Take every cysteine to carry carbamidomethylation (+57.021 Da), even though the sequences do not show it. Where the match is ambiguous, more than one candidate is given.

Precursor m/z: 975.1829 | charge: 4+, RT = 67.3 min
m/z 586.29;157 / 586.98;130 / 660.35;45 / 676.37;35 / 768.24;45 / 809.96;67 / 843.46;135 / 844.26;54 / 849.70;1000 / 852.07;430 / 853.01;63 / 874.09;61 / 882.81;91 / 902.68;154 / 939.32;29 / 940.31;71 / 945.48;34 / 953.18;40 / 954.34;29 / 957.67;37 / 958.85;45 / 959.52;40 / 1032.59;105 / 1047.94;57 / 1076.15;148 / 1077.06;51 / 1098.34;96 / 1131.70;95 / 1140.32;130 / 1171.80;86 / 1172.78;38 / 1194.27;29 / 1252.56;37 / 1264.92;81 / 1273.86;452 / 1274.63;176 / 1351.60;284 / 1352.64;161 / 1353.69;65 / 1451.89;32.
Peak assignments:
m/z 852.07: y15^2+
m/z 902.68: y16^2+
m/z 1032.59: y18^2+
m/z 1076.15: y19^2+
m/z 1140.32: y20^2+
m/z 1273.86: y23^2+
m/z 849.70: y23^3+
m/z 882.81: y24^3+
m/z 1451.89: y26^2+
m/z 1252.56: b10
m/z 1351.60: b11
m/z 676.37: b11^2+
m/z 809.96: b14^2+
m/z 874.09: b15^2+
m/z 1098.34: b19^2+
m/z 1264.92: y23-H2O^2+ or y23-NH3^2+
m/z 1352.64: b11 iso1
Assignment: TTDYEKQEQEVPGLQSEMTPAPDCGETSYQGHQR via the M+1 peak
Assignment confidence: 80%
Could also be: none of these 20%

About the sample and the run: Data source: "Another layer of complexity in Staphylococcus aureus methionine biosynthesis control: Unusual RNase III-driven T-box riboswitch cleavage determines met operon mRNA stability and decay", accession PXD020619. Sampled organism(s): Staphylococcus aureus subsp. aureus str. Newman. Sample conditions: strain: Newman; material: cells; medium: chemically defined medium without methionine; treatment: methionine addition after methionine deprivation; dose: 10 mM methionine; time: 240 min after methionine addition; method: Orbitrap Elite, label-free. The digestion used trypsin. The fragments were produced by CID. Expect fragment mass errors of up to 0.5 m/z.